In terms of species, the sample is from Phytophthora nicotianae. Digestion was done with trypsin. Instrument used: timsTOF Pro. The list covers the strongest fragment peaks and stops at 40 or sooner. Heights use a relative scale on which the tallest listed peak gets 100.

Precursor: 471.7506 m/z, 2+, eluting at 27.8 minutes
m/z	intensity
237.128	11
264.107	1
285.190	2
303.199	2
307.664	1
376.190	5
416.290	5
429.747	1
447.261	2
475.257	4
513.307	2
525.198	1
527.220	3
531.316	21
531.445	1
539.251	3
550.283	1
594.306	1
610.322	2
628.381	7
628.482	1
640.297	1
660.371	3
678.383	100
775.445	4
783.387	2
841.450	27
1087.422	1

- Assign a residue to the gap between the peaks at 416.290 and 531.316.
  The difference is 115.026, which corresponds to aspartate (D), residue mass 115.027.

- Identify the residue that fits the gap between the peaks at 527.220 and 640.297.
  Delta = 113.077; match: leucine or isoleucine (L/I) (residue mass 113.084).

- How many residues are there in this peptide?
  Residues: 8.

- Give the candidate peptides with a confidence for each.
  TYFDLVGK (secure, 99%)

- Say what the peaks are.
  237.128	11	a2+
264.107	1	n/a
285.190	2	n/a
303.199	2	y3+
307.664	1	n/a
376.190	5	internal FDL
416.290	5	y4+
429.747	1	n/a
447.261	2	n/a
475.257	4	internal FDLV
513.307	2	y5-H2O+
525.198	1	n/a
527.220	3	b4+
531.316	21	y5+
531.445	1	n/a
539.251	3	internal YFDL
550.283	1	n/a
594.306	1	n/a
610.322	2	n/a
628.381	7	n/a
628.482	1	n/a
640.297	1	b5+
660.371	3	y6-H2O+
678.383	100	y6+
775.445	4	n/a
783.387	2	n/a
841.450	27	y7+
1087.422	1	n/a

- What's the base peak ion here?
  The signal at m/z 678.383 corresponds to y6+, namely the last 6 residues (FDLVGK), charge 1+.

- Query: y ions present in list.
  y3, y4, y5, y6 and y7.